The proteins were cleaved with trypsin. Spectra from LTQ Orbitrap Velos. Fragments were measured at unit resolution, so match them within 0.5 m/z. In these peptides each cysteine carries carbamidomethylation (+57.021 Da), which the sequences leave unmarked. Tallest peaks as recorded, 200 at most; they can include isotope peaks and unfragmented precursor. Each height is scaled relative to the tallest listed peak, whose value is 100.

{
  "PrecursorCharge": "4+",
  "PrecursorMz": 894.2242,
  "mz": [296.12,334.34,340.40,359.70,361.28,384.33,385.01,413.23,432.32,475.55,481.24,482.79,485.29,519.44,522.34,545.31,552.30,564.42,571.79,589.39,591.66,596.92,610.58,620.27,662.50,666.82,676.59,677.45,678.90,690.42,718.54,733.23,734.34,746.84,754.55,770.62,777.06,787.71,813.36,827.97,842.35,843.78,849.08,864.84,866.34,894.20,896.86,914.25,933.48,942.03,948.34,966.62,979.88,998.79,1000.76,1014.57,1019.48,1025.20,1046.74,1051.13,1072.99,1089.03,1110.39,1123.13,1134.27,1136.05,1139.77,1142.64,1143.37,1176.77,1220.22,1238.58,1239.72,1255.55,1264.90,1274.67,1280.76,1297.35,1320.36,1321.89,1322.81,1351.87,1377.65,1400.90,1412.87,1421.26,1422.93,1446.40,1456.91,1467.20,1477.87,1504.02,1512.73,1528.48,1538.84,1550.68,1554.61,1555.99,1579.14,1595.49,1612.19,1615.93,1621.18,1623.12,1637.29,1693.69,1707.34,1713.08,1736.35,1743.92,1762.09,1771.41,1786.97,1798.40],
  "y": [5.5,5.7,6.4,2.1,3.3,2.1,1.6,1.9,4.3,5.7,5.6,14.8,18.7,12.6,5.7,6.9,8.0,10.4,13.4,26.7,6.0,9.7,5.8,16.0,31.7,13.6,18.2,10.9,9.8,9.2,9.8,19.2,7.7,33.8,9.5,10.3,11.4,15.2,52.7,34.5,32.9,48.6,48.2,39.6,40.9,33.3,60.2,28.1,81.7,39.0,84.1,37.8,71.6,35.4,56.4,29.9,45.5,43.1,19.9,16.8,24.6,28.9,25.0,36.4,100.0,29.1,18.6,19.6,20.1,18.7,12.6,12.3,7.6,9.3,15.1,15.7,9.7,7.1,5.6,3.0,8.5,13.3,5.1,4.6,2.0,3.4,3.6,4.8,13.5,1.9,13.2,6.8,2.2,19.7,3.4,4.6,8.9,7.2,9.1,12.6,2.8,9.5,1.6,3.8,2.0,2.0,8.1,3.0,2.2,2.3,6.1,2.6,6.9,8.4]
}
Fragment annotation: 519.44 = y4, 620.27 = y5, 733.23 = y6, 933.48 = y8, 1046.74 = y9, 966.62 = y17^2+, 1743.92 = y31^2+, 1238.58 = b11, 1351.87 = b12, 676.59 = b12^2+, 1051.13 = b19^2+, 1143.37 = b21^2+, 1264.90 = b23^2+, 843.78 = b23^3+, 1421.26 = b26^2+, 1477.87 = b27^2+, 1528.48 = b28^2+, 1019.48 = b28^3+, 1110.39 = b30^3+, 1255.55 = b23-18^2+, 914.25 = y16-18^2+ or b25^3+, 1134.27 = b31^3+ or b21-18^2+, 734.34 = y6 isotope, 1239.72 = b11 isotope
First choice: SGNTFRPEVHLLPPPSEELALNELVTLTCLAR
How sure: very likely
Modifications: only the fixed ones
Elemental formula: C158H257N43O49S
Monoisotopic mass: 3572.8661 Da
Backbone bonds with an ion: 12 of 31
Precursor neutral mass: 3572.868 Da
Order taken from the database: G2-L11, S16-L19, A20-L21, N22-E23, V25-T26, C29-L30, A31-R32